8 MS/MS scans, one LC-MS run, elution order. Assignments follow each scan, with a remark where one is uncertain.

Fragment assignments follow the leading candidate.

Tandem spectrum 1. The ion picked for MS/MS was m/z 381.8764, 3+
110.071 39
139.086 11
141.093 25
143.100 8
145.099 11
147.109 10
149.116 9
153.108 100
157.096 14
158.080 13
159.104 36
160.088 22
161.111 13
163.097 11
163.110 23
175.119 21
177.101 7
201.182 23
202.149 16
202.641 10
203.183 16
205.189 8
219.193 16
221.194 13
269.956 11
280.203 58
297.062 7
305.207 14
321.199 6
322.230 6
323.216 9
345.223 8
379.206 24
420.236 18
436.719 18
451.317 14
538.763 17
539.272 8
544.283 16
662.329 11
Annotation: 175.119 = y1, 345.223 = y3, 420.236 = b1, 662.329 = b4, 110.071 = imm H
Sequence: [iTRAQ8plex]-DQGGHGLR
Confidence: about even, 40%

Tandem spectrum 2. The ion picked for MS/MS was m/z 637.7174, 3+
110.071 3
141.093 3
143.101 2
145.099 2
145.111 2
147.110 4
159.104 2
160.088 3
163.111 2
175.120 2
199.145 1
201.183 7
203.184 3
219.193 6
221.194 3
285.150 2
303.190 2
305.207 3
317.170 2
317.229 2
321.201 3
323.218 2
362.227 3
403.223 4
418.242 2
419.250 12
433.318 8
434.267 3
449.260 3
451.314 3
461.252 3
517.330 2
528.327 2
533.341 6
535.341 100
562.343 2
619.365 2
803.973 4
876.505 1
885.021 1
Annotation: 451.314 = y1, 110.071 = imm H
Sequence: [iTRAQ8plex]-EGSEHALK[iTRAQ8plex]K[iTRAQ8plex]
Confidence: less likely, 35%

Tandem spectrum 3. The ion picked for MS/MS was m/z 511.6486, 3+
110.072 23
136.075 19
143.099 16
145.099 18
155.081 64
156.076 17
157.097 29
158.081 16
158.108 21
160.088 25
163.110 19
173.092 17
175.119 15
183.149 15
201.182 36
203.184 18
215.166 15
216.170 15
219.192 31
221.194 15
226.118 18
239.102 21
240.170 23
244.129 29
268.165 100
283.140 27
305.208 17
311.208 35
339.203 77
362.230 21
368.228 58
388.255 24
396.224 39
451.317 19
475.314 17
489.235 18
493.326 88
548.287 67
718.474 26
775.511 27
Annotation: 175.119 = y1, 775.511 = y4, 388.255 = y4^2+, 493.326 = y6^2+, 362.230 = b1
Sequence: [iTRAQ8plex]-GADPLPAK[iTRAQ8plex]R
Confidence: about even, 45%

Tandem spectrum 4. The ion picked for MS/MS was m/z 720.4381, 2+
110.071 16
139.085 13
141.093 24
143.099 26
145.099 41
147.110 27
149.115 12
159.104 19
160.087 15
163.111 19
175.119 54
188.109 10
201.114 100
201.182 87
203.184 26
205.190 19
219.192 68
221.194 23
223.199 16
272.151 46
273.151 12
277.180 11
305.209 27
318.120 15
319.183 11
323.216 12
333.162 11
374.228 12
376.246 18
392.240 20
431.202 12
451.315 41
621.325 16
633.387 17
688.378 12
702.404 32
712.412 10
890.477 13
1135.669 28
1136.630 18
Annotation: 451.315 = y1, 392.240 = b1, 633.387 = b3, 890.477 = b5
Sequence: [iTRAQ8plex]-SLQQEVK[iTRAQ8plex]
Confidence: about even, 55%

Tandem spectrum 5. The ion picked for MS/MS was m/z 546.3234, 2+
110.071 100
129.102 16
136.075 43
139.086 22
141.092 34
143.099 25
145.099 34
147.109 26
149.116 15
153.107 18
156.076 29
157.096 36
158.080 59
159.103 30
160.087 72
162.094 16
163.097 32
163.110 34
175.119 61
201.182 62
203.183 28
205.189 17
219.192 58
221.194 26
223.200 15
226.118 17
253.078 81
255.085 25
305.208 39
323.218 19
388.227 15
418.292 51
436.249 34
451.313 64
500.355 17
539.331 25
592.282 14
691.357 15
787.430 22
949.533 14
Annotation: 175.119 = y1, 500.355 = y4, 592.282 = b3, 691.357 = b4
Sequence: [iTRAQ8plex]-GDDVLLR
Confidence: about even, 45%

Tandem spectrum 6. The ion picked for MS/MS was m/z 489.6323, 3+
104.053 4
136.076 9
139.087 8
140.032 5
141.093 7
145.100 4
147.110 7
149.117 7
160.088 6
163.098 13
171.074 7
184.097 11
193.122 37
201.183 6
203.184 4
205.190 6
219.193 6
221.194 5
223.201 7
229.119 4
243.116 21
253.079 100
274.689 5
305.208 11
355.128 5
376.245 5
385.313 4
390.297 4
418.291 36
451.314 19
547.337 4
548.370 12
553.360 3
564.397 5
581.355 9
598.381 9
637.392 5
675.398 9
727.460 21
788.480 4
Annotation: 451.314 = y1, 548.370 = y2, 274.689 = y2^2+, 418.291 = b1, 547.337 = b2, 675.398 = b3, 788.480 = b4, 390.297 = a1, 104.053 = imm M
Sequence: [iTRAQ8plex]-IEQLMPK[iTRAQ8plex]
Confidence: more likely than not, 80%

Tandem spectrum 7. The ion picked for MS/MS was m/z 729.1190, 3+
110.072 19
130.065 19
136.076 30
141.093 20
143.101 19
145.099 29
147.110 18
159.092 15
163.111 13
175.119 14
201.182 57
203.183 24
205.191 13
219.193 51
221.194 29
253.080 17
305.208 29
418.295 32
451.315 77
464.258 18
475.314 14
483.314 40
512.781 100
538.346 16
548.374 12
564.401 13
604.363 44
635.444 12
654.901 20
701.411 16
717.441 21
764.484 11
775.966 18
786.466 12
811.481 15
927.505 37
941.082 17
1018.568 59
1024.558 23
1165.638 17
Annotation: 451.315 = y1, 564.401 = y2, 635.444 = y3, 764.484 = y4, 418.295 = b1, 483.314 = b3^2+, 654.901 = b6^2+, 775.966 = b8^2+, 811.481 = b9^2+
Sequence: [iTRAQ8plex]-IK[iTRAQ8plex]DLETLEALK[iTRAQ8plex]
Confidence: highly likely, 95%
Monoisotopic mass: 2184.3497 Da
Mass error: -6.7 ppm
Explained intensity: 23%
Bonds covered: 7 of 10
From protein: Mapmodulin-like protein (C7M84_022401, A0A3R7PEY2)

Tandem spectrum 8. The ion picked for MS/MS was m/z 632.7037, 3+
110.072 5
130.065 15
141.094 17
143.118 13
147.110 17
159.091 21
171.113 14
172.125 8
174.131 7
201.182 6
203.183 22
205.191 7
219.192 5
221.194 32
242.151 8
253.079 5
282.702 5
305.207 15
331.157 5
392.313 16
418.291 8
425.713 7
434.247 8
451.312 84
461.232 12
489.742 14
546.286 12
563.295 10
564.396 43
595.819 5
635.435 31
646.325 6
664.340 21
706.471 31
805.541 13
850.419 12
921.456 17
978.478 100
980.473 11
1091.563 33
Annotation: 451.312 = y1, 564.396 = y2, 282.702 = y2^2+, 635.435 = y3, 706.471 = y4, 805.541 = y5, 434.247 = b1, 1091.563 = b6, 546.286 = b6^2+, 595.819 = b7^2+, 159.091 = imm W, 305.207 = whole tag
Sequence: [iTRAQ8plex]-EDSLRWVAALK[iTRAQ8plex]
Confidence: more likely than not, 65%

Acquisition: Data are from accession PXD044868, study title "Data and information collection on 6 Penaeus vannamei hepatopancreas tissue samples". Sample from Penaeus vannamei. Sample conditions: material: hepatopancreas; treatment: white spot syndrome virus infection; time: 12 h post infection. Digested with trypsin. Instrument used: Q Exactive HF.